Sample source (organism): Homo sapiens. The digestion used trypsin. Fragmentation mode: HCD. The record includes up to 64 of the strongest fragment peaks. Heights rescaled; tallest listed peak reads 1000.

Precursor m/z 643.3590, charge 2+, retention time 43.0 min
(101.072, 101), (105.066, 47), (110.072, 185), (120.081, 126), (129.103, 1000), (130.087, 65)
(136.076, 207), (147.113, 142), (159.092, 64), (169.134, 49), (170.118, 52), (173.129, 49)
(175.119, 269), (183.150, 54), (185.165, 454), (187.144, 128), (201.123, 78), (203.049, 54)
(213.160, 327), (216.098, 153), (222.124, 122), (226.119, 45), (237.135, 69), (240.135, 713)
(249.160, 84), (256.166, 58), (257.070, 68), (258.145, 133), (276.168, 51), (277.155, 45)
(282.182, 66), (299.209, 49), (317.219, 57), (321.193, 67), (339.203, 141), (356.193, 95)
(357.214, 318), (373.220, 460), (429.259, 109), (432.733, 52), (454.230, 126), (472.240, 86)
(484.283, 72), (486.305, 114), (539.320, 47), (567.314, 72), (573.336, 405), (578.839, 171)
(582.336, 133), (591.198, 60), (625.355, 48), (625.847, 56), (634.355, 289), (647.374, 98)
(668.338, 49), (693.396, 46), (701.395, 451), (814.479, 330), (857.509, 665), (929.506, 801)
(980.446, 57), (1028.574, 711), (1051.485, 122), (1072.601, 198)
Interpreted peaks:
175.119  y1 +R
276.168  y2 +T
373.220  y3 +P
486.305  y4 +L
573.336  y5 +S
701.395  y6 +Q
814.479  y7 +L
929.506  y8 +D
1028.574  y9 +V
578.839  y10 2+ +K
258.145  b2 +Q[+0.9840]K
357.214  b3 +V
472.240  b4 +D
356.193  y3-NH3
240.135  b2-H2O
339.203  b3-H2O
454.230  b4-H2O
567.314  b5-H2O
634.355  prec-H2O 2+
173.129  int(SL-CO)
201.123  int(SL)
216.098  int(QS)
101.072  immonium Q
Match: Q[+0.9840]KVDLQSLPTR
Match probability: 0.99
Modifications: deamidation on Q1
Molecular formula: C55H96N16O19
Theoretical neutral mass: 1284.7038 Da
Error: -0.2 ppm
Intensity explained: 53%
Protein: Protein dpy-30 homolog (DPY30, Q9C005)
Precursor neutral mass: 1284.703 Da
Residues whose order the peaks leave open: none